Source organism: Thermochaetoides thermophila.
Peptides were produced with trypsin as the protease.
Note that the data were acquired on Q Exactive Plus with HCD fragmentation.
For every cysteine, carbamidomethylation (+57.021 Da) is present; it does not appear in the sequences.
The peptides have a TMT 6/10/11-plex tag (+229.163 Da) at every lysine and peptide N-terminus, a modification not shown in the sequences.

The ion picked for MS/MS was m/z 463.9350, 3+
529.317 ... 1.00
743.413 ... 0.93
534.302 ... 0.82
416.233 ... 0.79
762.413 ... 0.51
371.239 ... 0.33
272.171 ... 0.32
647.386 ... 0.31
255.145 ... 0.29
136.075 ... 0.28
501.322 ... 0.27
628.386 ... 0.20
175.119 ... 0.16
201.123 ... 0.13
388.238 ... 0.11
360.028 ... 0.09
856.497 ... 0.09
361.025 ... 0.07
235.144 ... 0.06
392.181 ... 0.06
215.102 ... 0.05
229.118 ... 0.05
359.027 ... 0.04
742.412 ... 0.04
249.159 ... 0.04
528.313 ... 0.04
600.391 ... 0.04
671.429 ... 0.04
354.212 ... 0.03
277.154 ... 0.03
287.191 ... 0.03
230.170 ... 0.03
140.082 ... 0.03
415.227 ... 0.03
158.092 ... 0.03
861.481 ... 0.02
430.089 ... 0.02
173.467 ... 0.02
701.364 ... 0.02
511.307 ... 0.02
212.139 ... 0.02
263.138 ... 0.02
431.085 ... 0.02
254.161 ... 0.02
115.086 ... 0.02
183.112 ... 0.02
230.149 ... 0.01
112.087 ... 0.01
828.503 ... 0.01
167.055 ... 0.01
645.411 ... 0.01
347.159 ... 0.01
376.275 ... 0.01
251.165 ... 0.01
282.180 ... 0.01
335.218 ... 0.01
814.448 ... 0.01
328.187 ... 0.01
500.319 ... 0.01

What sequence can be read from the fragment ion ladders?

Precursor record: m/z 463.9350 | charge 3+ | neutral mass 1388.783 Da.

y series, C-terminal residue first, counted from water plus a proton (19.018):
y1 175.119: +156.101 = R
y2 272.171: +97.052 = P
y3 371.239: +99.068 = V
y4 534.302: +163.063 = Y
y5 647.386: +113.084 = L/I
y6 762.413: +115.027 = D
y7 861.481: +99.068 = V
Between the last y ion and the whole peptide (MH+): 528.31 = a gap that could be L/I + W, after taking off the terminal +229.16

The b ladder begins at 1.007 (a proton) and is read from the N-terminus:
b1 287.191: +286.184 = G with the terminal +229.16
b2 416.233: +129.042 = E
b3 529.317: +113.084 = L/I
b4 628.386: +99.069 = V
b5 743.413: +115.027 = D
b6 856.497: +113.084 = L/I

We match the spectrum to GEIVDLYVPR, calculated mass 1388.787 Da. Telling L from I takes more than these masses.

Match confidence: 99%
Peak identities:
112.087 → immonium R-NH3
136.075 → immonium Y
158.092 → y1-NH3
175.119 → y1
201.123 → int. DL-CO
215.102 → int. VD
229.118 → int. DL
230.170 → tag ion
235.144 → int. YV-CO
249.159 → int. LY-CO
254.161 → y2-H2O
255.145 → y2-NH3
263.138 → int. YV
272.171 → y2
277.154 → int. LY
287.191 → b1
328.187 → int. IVD
354.212 → y3-NH3
371.239 → y3
388.238 → a2
392.181 → int. DLY
416.233 → b2
501.322 → a3
511.307 → b3-H2O
529.317 → b3
534.302 → y4
600.391 → a4
628.386 → b4
647.386 → y5
743.413 → b5
762.413 → y6
828.503 → a6
856.497 → b6
861.481 → y7